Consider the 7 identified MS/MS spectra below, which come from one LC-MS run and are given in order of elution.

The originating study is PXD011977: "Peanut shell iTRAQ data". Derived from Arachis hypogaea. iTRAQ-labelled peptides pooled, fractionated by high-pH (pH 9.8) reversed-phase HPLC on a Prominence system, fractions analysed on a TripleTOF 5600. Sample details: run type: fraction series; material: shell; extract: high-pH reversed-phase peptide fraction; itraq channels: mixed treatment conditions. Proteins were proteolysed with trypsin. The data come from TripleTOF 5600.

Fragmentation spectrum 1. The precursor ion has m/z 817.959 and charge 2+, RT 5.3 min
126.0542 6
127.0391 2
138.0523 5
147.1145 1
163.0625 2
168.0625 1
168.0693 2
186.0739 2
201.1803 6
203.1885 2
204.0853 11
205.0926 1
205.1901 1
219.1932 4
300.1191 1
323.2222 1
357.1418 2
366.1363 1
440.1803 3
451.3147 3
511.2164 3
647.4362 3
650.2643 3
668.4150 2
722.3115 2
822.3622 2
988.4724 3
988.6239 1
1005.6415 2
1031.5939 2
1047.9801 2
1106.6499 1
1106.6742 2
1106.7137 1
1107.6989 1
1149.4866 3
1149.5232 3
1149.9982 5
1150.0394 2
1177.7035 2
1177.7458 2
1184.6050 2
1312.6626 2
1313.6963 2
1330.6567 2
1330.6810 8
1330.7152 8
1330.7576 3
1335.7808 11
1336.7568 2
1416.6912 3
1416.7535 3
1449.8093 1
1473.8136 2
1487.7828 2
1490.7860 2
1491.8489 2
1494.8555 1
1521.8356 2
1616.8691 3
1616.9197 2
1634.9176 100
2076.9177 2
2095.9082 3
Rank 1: [Acetyl]-AADGTATTTRPVK[iTRAQ8plex]
Probability correct: 0.90
Chemical formula: C62[13C]7H119N20[15N]O24
Backbone bonds with an ion: 8 of 12
Species: Arachis hypogaea
Neutral mass: 1633.903 Da
Fragment annotation:
126.0542 6 <?>
127.0391 2 <?>
138.0523 5 <?>
147.1145 1 <?>
163.0625 2 <?>
168.0625 1 <?>
168.0693 2 <?>
186.0739 2 <?>
201.1803 6 <?>
203.1885 2 <?>
204.0853 11 <?>
205.0926 1 <?>
205.1901 1 <?>
219.1932 4 <?>
300.1191 1 <b3+>
323.2222 1 <?>
357.1418 2 <b4+>
366.1363 1 <?>
440.1803 3 <b5-H2O+>
451.3147 3 <y1+>
511.2164 3 <b6-H2O+>
647.4362 3 <y3+>
650.2643 3 <?>
668.4150 2 <?>
722.3115 2 <?>
822.3622 2 <?>
988.4724 3 <b10+>
988.6239 1 <y6-NH3+>
1005.6415 2 <y6+>
1031.5939 2 <?>
1047.9801 2 <?>
1106.6499 1 <?>
1106.6742 2 <y7+>
1106.7137 1 <?>
1107.6989 1 <?>
1149.4866 3 <?>
1149.5232 3 <?>
1149.9982 5 <?>
1150.0394 2 <?>
1177.7035 2 <y8+>
1177.7458 2 <?>
1184.6050 2 <b12+>
1312.6626 2 <?>
1313.6963 2 <?>
1330.6567 2 <?>
1330.6810 8 <?>
1330.7152 8 <?>
1330.7576 3 <?>
1335.7808 11 <y10+>
1336.7568 2 <?>
1416.6912 3 <?>
1416.7535 3 <?>
1449.8093 1 <?>
1473.8136 2 <?>
1487.7828 2 <?>
1490.7860 2 <?>
1491.8489 2 <?>
1494.8555 1 <?>
1521.8356 2 <y12+>
1616.8691 3 <?>
1616.9197 2 <?>
1634.9176 100 <?>
2076.9177 2 <?>
2095.9082 3 <?>

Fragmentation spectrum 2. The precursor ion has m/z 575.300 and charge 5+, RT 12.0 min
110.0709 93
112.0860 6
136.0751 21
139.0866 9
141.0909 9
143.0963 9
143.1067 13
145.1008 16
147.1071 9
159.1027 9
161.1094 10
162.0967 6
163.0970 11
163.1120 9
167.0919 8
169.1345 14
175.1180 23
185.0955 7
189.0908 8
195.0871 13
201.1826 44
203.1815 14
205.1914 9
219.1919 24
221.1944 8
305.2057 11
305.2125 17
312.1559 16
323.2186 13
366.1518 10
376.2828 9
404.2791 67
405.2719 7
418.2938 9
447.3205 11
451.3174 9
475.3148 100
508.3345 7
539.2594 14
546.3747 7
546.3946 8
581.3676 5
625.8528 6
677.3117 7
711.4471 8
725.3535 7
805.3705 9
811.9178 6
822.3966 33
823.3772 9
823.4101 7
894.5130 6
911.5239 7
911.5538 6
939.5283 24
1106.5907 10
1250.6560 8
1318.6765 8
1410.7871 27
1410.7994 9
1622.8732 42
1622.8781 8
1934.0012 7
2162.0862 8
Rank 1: [iTRAQ8plex]-VAVHGGNPVDPDK[iTRAQ8plex]RPWGSGYR
Probability correct: 0.90
Chemical formula: C114[13C]14H198N38[15N]2O35
Backbone bonds with an ion: 9 of 20
Species: Arachis hypogaea
Neutral mass: 2871.464 Da
Fragment annotation:
110.0709 93 <immonium H>
112.0860 6 <immonium R-NH3>
136.0751 21 <immonium Y>
139.0866 9 <?>
141.0909 9 <?>
143.0963 9 <?>
143.1067 13 <?>
145.1008 16 <?>
147.1071 9 <?>
159.1027 9 <?>
161.1094 10 <?>
162.0967 6 <?>
163.0970 11 <?>
163.1120 9 <?>
167.0919 8 <int(HG-CO)>
169.1345 14 <?>
175.1180 23 <y1+>
185.0955 7 <?>
189.0908 8 <?>
195.0871 13 <int(HG)>
201.1826 44 <?>
203.1815 14 <?>
205.1914 9 <?>
219.1919 24 <?>
221.1944 8 <?>
305.2057 11 <?>
305.2125 17 <tag ion>
312.1559 16 <int(PVD)>
323.2186 13 <?>
366.1518 10 <int(HGGN)>
376.2828 9 <a1+>
404.2791 67 <b1+>
405.2719 7 <?>
418.2938 9 <?>
447.3205 11 <a2+>
451.3174 9 <?>
475.3148 100 <b2+>
508.3345 7 <?>
539.2594 14 <y5+>
546.3747 7 <?>
546.3946 8 <a3+>
581.3676 5 <?>
625.8528 6 <b10++>
677.3117 7 <?>
711.4471 8 <b4+>
725.3535 7 <?>
805.3705 9 <y7-NH3+>
811.9178 6 <?>
822.3966 33 <y7+>
823.3772 9 <?>
823.4101 7 <?>
894.5130 6 <?>
911.5239 7 <?>
911.5538 6 <?>
939.5283 24 <b7+>
1106.5907 10 <?>
1250.6560 8 <b10+>
1318.6765 8 <?>
1410.7871 27 <y9+>
1410.7994 9 <?>
1622.8732 42 <y11+>
1622.8781 8 <?>
1934.0012 7 <y14+>
2162.0862 8 <y17+>

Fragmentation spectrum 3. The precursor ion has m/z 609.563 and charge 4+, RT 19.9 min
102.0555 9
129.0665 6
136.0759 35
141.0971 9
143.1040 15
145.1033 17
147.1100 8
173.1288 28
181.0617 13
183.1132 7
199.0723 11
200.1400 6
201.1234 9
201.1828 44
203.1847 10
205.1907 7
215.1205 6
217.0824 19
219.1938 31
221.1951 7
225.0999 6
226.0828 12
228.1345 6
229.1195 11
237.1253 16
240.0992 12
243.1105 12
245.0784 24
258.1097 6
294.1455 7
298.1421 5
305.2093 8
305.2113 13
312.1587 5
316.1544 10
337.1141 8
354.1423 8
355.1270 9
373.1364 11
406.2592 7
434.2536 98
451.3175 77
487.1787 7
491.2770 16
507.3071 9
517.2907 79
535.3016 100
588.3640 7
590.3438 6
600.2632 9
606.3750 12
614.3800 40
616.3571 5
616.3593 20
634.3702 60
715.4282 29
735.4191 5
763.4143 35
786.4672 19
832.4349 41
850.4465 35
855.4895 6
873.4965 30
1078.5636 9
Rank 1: [iTRAQ8plex]-ETVESIDEQNLSATYK[iTRAQ8plex]
Probability correct: 0.99
Chemical formula: C91[13C]14H171N25[15N]2O38
Backbone bonds with an ion: 11 of 15
Species: Arachis hypogaea
Neutral mass: 2434.223 Da
Fragment annotation:
102.0555 9 <immonium E>
129.0665 6 <?>
136.0759 35 <immonium Y>
141.0971 9 <?>
143.1040 15 <?>
145.1033 17 <?>
147.1100 8 <?>
173.1288 28 <int(TV-CO)>
181.0617 13 <?>
183.1132 7 <int(TV-H2O)>
199.0723 11 <int(ES-H2O)>
200.1400 6 <int(NL-CO)>
201.1234 9 <int(TV)>
201.1828 44 <?>
203.1847 10 <?>
205.1907 7 <?>
215.1205 6 <?>
217.0824 19 <int(ES)>
219.1938 31 <?>
221.1951 7 <?>
225.0999 6 <?>
226.0828 12 <?>
228.1345 6 <int(NL)>
229.1195 11 <int(VE)>
237.1253 16 <?>
240.0992 12 <int(EQ-H2O)>
243.1105 12 <int(QN)>
245.0784 24 <int(DE)>
258.1097 6 <int(EQ)>
294.1455 7 <?>
298.1421 5 <?>
305.2093 8 <?>
305.2113 13 <tag ion>
312.1587 5 <?>
316.1544 10 <?>
337.1141 8 <?>
354.1423 8 <?>
355.1270 9 <int(DEQ-H2O)>
373.1364 11 <int(DEQ)>
406.2592 7 <a1+>
434.2536 98 <b1+>
451.3175 77 <y1+>
487.1787 7 <int(DEQN)>
491.2770 16 <?>
507.3071 9 <a2+>
517.2907 79 <b2-H2O+>
535.3016 100 <b2+>
588.3640 7 <?>
590.3438 6 <?>
600.2632 9 <?>
606.3750 12 <a3+>
614.3800 40 <y2+>
616.3571 5 <?>
616.3593 20 <b3-H2O+>
634.3702 60 <b3+>
715.4282 29 <y3+>
735.4191 5 <a4+>
763.4143 35 <b4+>
786.4672 19 <y4+>
832.4349 41 <b5-H2O+>
850.4465 35 <b5+>
855.4895 6 <y5-H2O+>
873.4965 30 <y5+>
1078.5636 9 <b7+>

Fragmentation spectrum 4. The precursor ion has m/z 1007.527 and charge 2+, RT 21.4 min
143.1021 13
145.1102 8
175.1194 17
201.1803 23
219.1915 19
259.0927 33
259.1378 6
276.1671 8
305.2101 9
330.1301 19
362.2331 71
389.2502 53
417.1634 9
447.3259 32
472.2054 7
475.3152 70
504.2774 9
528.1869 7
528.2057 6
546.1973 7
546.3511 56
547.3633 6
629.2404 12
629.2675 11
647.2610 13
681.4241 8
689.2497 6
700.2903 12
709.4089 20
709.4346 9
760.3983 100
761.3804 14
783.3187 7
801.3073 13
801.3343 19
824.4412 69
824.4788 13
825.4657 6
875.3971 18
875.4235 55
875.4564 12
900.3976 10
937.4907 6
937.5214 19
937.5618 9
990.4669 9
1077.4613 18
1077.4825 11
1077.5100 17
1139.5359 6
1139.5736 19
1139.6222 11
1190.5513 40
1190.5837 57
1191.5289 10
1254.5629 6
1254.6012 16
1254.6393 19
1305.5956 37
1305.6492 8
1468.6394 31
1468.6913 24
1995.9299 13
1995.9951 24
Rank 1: [iTRAQ8plex]-GLAYDISDDQQDITR
Probability correct: 0.99
Chemical formula: C78[13C]7H136N23[15N]O32
Backbone bonds with an ion: 13 of 14
Neutral mass: 2013.039 Da
Fragment annotation:
143.1021 13 <?>
145.1102 8 <?>
175.1194 17 <y1+>
201.1803 23 <?>
219.1915 19 <?>
259.0927 33 <?>
259.1378 6 <y2-NH3+>
276.1671 8 <y2+>
305.2101 9 <tag ion>
330.1301 19 <?>
362.2331 71 <b1+>
389.2502 53 <y3+>
417.1634 9 <?>
447.3259 32 <a2+>
472.2054 7 <?>
475.3152 70 <b2+>
504.2774 9 <y4+>
528.1869 7 <?>
528.2057 6 <?>
546.1973 7 <?>
546.3511 56 <b3+>
547.3633 6 <?>
629.2404 12 <?>
629.2675 11 <?>
647.2610 13 <?>
681.4241 8 <a4+>
689.2497 6 <?>
700.2903 12 <?>
709.4089 20 <b4+>
709.4346 9 <?>
760.3983 100 <y6+>
761.3804 14 <?>
783.3187 7 <?>
801.3073 13 <?>
801.3343 19 <?>
824.4412 69 <b5+>
824.4788 13 <?>
825.4657 6 <?>
875.3971 18 <?>
875.4235 55 <y7+>
875.4564 12 <?>
900.3976 10 <?>
937.4907 6 <?>
937.5214 19 <b6+>
937.5618 9 <?>
990.4669 9 <y8+>
1077.4613 18 <?>
1077.4825 11 <y9+>
1077.5100 17 <?>
1139.5359 6 <?>
1139.5736 19 <b8+>
1139.6222 11 <?>
1190.5513 40 <y10+>
1190.5837 57 <?>
1191.5289 10 <?>
1254.5629 6 <?>
1254.6012 16 <b9+>
1254.6393 19 <?>
1305.5956 37 <y11+>
1305.6492 8 <?>
1468.6394 31 <y12+>
1468.6913 24 <?>
1995.9299 13 <?>
1995.9951 24 <?>

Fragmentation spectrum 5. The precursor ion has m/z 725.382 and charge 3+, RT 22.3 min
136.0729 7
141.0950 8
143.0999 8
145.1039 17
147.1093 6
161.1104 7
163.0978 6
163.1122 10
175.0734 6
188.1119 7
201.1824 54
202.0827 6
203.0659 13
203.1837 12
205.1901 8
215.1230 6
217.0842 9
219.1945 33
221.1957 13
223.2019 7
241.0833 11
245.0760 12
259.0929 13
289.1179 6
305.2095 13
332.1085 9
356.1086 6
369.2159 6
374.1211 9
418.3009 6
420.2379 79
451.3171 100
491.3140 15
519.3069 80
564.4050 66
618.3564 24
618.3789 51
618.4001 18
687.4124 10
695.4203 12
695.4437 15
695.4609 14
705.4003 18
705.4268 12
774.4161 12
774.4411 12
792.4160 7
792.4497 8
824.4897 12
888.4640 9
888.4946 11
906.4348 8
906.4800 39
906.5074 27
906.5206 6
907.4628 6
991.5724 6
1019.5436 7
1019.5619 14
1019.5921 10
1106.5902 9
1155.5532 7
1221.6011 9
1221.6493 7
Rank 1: [iTRAQ8plex]-DVVSSNLSDEEMLK[iTRAQ8plex]
Probability correct: 0.99
Chemical formula: C78[13C]14H156N22[15N]2O33S
Backbone bonds with an ion: 13 of 13
Neutral mass: 2173.124 Da
Fragment annotation:
136.0729 7 <?>
141.0950 8 <?>
143.0999 8 <?>
145.1039 17 <?>
147.1093 6 <?>
161.1104 7 <?>
163.0978 6 <?>
163.1122 10 <?>
175.0734 6 <?>
188.1119 7 <?>
201.1824 54 <?>
202.0827 6 <int(SN)>
203.0659 13 <int(SD)>
203.1837 12 <?>
205.1901 8 <?>
215.1230 6 <?>
217.0842 9 <?>
219.1945 33 <?>
221.1957 13 <?>
223.2019 7 <?>
241.0833 11 <int(EE-H2O)>
245.0760 12 <int(DE)>
259.0929 13 <int(EE)>
289.1179 6 <?>
305.2095 13 <tag ion>
332.1085 9 <int(SDE)>
356.1086 6 <int(DEE-H2O)>
369.2159 6 <?>
374.1211 9 <int(DEE)>
418.3009 6 <?>
420.2379 79 <b1+>
451.3171 100 <y1+>
491.3140 15 <a2+>
519.3069 80 <b2+>
564.4050 66 <y2+>
618.3564 24 <?>
618.3789 51 <b3+>
618.4001 18 <?>
687.4124 10 <?>
695.4203 12 <?>
695.4437 15 <y3+>
695.4609 14 <?>
705.4003 18 <b4+>
705.4268 12 <?>
774.4161 12 <?>
774.4411 12 <b5-H2O+>
792.4160 7 <?>
792.4497 8 <b5+>
824.4897 12 <y4+>
888.4640 9 <b6-H2O+>
888.4946 11 <?>
906.4348 8 <?>
906.4800 39 <b6+>
906.5074 27 <?>
906.5206 6 <?>
907.4628 6 <?>
991.5724 6 <a7+>
1019.5436 7 <?>
1019.5619 14 <b7+>
1019.5921 10 <?>
1106.5902 9 <b8+>
1155.5532 7 <?>
1221.6011 9 <?>
1221.6493 7 <b9+>

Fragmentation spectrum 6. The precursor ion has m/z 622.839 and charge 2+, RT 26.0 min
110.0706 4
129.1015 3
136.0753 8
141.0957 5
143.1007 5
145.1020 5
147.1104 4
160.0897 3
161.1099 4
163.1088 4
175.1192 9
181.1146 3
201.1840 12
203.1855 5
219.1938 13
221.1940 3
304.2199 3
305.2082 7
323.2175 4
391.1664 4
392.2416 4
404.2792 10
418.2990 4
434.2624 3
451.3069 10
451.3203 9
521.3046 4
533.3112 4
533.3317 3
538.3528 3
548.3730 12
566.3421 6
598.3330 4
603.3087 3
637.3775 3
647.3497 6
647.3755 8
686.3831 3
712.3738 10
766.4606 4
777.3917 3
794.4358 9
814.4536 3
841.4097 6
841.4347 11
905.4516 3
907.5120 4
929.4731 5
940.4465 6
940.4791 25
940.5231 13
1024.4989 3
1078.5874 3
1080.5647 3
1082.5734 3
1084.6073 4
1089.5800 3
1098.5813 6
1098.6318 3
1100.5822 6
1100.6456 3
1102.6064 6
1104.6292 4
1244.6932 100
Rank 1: [iTRAQ8plex]-VENFLYR
Probability correct: 0.99
Chemical formula: C51[13C]7H89N14[15N]O15
Backbone bonds with an ion: 6 of 6
Neutral mass: 1243.663 Da
Fragment annotation:
110.0706 4 <?>
129.1015 3 <?>
136.0753 8 <immonium Y>
141.0957 5 <?>
143.1007 5 <?>
145.1020 5 <?>
147.1104 4 <?>
160.0897 3 <?>
161.1099 4 <?>
163.1088 4 <?>
175.1192 9 <y1+>
181.1146 3 <?>
201.1840 12 <?>
203.1855 5 <?>
219.1938 13 <?>
221.1940 3 <?>
304.2199 3 <?>
305.2082 7 <?>
323.2175 4 <?>
391.1664 4 <?>
392.2416 4 <?>
404.2792 10 <b1+>
418.2990 4 <?>
434.2624 3 <?>
451.3069 10 <?>
451.3203 9 <?>
521.3046 4 <?>
533.3112 4 <?>
533.3317 3 <b2+>
538.3528 3 <?>
548.3730 12 <?>
566.3421 6 <?>
598.3330 4 <y4+>
603.3087 3 <?>
637.3775 3 <?>
647.3497 6 <?>
647.3755 8 <b3+>
686.3831 3 <?>
712.3738 10 <y5+>
766.4606 4 <?>
777.3917 3 <?>
794.4358 9 <b4+>
814.4536 3 <?>
841.4097 6 <y6+>
841.4347 11 <?>
905.4516 3 <?>
907.5120 4 <b5+>
929.4731 5 <?>
940.4465 6 <?>
940.4791 25 <?>
940.5231 13 <?>
1024.4989 3 <?>
1078.5874 3 <?>
1080.5647 3 <?>
1082.5734 3 <?>
1084.6073 4 <?>
1089.5800 3 <?>
1098.5813 6 <?>
1098.6318 3 <?>
1100.5822 6 <?>
1100.6456 3 <?>
1102.6064 6 <?>
1104.6292 4 <?>
1244.6932 100 <p+>

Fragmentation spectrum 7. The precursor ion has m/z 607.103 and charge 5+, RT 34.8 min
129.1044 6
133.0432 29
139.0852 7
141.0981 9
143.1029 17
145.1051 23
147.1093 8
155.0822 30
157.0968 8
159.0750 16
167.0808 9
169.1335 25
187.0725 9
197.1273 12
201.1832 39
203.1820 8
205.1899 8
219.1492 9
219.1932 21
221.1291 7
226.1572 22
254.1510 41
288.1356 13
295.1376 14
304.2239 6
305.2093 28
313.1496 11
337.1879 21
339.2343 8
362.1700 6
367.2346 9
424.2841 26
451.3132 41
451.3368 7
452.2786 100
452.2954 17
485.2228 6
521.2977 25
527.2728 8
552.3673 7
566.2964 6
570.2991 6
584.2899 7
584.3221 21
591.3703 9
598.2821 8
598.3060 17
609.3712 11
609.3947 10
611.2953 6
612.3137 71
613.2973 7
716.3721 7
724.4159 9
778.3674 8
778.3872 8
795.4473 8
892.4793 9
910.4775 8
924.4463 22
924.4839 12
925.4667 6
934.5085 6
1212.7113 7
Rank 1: [iTRAQ8plex]-FC[Carbamidomethyl]PSQPGVIC[Carbamidomethyl]APVGTFVDADGTK[iTRAQ8plex]
Probability correct: 0.90
Chemical formula: C120[13C]14H211N33[15N]2O40S2
Backbone bonds with an ion: 9 of 22
Species: Arachis hypogaea
Neutral mass: 3030.479 Da
Fragment annotation:
129.1044 6 <?>
133.0432 29 <immonium C(cam)>
139.0852 7 <?>
141.0981 9 <?>
143.1029 17 <?>
145.1051 23 <?>
147.1093 8 <?>
155.0822 30 <?>
157.0968 8 <?>
159.0750 16 <?>
167.0808 9 <?>
169.1335 25 <?>
187.0725 9 <?>
197.1273 12 <?>
201.1832 39 <?>
203.1820 8 <?>
205.1899 8 <?>
219.1492 9 <?>
219.1932 21 <?>
221.1291 7 <?>
226.1572 22 <?>
254.1510 41 <int(PGV)>
288.1356 13 <?>
295.1376 14 <int(PSQ-H2O)>
304.2239 6 <?>
305.2093 28 <?>
313.1496 11 <int(PSQ)>
337.1879 21 <?>
339.2343 8 <?>
362.1700 6 <int(FVD)>
367.2346 9 <int(PGVI)>
424.2841 26 <a1+>
451.3132 41 <y1+>
451.3368 7 <?>
452.2786 100 <b1+>
452.2954 17 <?>
485.2228 6 <?>
521.2977 25 <?>
527.2728 8 <?>
552.3673 7 <y2+>
566.2964 6 <int(PSQPGV)>
570.2991 6 <y8-NH3++>
584.2899 7 <?>
584.3221 21 <a2+>
591.3703 9 <y3-H2O+>
598.2821 8 <?>
598.3060 17 <?>
609.3712 11 <?>
609.3947 10 <y3+>
611.2953 6 <?>
612.3137 71 <b2+>
613.2973 7 <?>
716.3721 7 <?>
724.4159 9 <y4+>
778.3674 8 <?>
778.3872 8 <b4-H2O+>
795.4473 8 <y5+>
892.4793 9 <y6-H2O+>
910.4775 8 <y6+>
924.4463 22 <b5+>
924.4839 12 <?>
925.4667 6 <?>
934.5085 6 <?>
1212.7113 7 <?>